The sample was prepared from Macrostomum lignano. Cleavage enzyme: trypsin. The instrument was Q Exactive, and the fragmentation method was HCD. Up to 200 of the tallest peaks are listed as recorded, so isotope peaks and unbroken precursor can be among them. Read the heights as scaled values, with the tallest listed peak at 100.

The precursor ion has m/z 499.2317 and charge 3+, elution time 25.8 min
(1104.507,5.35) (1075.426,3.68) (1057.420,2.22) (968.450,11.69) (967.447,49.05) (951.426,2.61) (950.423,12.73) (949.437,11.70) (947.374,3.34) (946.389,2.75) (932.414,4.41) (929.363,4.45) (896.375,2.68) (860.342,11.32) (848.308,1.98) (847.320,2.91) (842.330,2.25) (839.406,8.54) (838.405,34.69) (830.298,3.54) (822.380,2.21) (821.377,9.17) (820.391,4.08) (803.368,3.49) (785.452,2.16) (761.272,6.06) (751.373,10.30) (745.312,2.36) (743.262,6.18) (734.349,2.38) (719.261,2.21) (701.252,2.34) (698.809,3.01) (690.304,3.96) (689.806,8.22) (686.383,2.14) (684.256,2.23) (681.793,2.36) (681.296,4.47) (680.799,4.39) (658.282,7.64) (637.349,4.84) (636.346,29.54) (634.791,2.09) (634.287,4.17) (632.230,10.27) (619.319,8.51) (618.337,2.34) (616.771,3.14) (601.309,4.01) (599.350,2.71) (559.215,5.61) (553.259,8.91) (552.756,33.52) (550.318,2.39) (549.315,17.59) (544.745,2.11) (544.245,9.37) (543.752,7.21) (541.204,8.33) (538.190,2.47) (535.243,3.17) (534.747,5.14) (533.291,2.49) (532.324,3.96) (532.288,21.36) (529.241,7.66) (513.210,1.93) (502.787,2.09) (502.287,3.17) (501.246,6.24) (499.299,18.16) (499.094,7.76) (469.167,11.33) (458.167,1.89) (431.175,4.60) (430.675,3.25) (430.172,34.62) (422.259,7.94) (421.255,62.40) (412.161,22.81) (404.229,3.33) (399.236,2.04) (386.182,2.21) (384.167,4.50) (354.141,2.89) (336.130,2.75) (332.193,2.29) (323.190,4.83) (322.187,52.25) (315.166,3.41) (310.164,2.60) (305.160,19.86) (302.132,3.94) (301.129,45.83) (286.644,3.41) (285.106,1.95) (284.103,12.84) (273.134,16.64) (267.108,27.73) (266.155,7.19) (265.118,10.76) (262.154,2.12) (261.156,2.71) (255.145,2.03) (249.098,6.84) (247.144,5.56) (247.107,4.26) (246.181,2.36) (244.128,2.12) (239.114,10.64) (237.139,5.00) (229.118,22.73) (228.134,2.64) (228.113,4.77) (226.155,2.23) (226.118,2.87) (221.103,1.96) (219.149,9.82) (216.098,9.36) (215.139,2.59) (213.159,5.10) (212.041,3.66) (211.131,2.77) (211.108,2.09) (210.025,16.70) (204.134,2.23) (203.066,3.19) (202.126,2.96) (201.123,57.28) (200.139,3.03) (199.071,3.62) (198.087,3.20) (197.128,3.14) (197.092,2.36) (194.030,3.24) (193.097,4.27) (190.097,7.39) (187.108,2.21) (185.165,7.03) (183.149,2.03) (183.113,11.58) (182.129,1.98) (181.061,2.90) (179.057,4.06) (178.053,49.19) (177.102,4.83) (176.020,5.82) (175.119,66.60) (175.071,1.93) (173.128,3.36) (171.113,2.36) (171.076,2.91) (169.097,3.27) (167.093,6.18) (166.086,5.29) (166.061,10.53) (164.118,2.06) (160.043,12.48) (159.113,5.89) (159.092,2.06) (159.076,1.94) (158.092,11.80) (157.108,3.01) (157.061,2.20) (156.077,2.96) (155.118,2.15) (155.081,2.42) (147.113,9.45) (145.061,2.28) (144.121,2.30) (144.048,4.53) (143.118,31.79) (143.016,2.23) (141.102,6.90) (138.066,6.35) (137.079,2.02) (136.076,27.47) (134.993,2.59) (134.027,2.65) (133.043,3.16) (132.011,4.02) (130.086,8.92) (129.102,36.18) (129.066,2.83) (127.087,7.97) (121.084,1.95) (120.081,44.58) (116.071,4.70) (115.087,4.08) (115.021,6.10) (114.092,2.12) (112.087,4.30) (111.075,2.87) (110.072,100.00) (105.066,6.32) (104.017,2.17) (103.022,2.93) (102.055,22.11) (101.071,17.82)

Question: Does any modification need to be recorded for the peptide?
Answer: No modification to report.

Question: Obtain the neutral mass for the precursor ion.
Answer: It comes to 1494.673 Da, via (m/z − 1.00728) × 3.

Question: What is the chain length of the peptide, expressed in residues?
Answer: 12 amino acid residues.

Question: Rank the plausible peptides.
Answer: VEYHESDSQVFR, probability 0.99

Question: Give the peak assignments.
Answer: 175.119 y1, 322.187 y2, 421.255 y3, 211.131 y3^2, 549.315 y4, 636.346 y5, 751.373 y6, 838.405 y7, 967.447 y8, 1104.507 y9, 552.756 y9^2, 634.287 y10^2, 698.809 y11^2, 229.118 b2, 529.241 b4, 658.282 b5, 745.312 b6, 860.342 b7, 947.374 b8, 1075.426 b9, 157.108 y1-18, 158.092 y1-17, 305.160 y2-17, 404.229 y3-17, 532.288 y4-17, 618.337 y5-18, 619.319 y5-17, 310.164 y5-17^2, 734.349 y6-17, 820.391 y7-18, 821.377 y7-17, 949.437 y8-18, 950.423 y8-17, 543.752 y9-18^2, 544.245 y9-17^2, 689.806 y11-18^2, 211.108 b2-18, 842.330 b7-18, 929.363 b8-18, 1057.420 b9-18, 201.123 a2, 501.246 a4, 175.071 internal SD-28, 198.087 internal SQ-18, 200.139 internal QV-28, 203.066 internal SD, 216.098 internal SQ, 219.149 internal VF-28, 228.134 internal QV, 239.114 internal HE-28, 247.144 internal VF, 249.098 internal HE-18, 267.108 internal HE, 273.134 internal YH-28, 301.129 internal YH, 315.166 internal SQV, 336.130 internal HES-18, 354.141 internal HES, 412.161 internal EYH-18, 430.172 internal EYH, 469.167 internal HESD, 559.215 internal EYHE, 101.071 imm(Q), 102.055 imm(E), 110.072 imm(H), 112.087 imm(R-17), 120.081 imm(F), 136.076 imm(Y), 111.075 imm(H)+i, 121.084 imm(F)+i, 137.079 imm(Y)+i, 202.126 a2+i, 302.132 internal YH+i, 323.190 y2+i, 422.259 y3+i, 431.175 internal EYH+i, 533.291 y4-17+i, 544.745 y9-17^2+i, 550.318 y4+i, 553.259 y9^2+i, 634.791 y10^2+i, 637.349 y5+i, 690.304 y11-18^2+i, 822.380 y7-17+i, 839.406 y7+i, 951.426 y8-17+i, 968.450 y8+i

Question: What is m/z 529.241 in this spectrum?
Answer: For m/z 529.241, the assignment is b4: the first 4 residues (VEYH), charge 1+.

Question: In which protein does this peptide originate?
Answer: VWFD domain-containing protein (A0A1I8H5S9), residues 580 to 591; it is shared, with other genes numbering 3.

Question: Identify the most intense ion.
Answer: Identity of m/z 110.072: imm(H) - the immonium ion of histidine.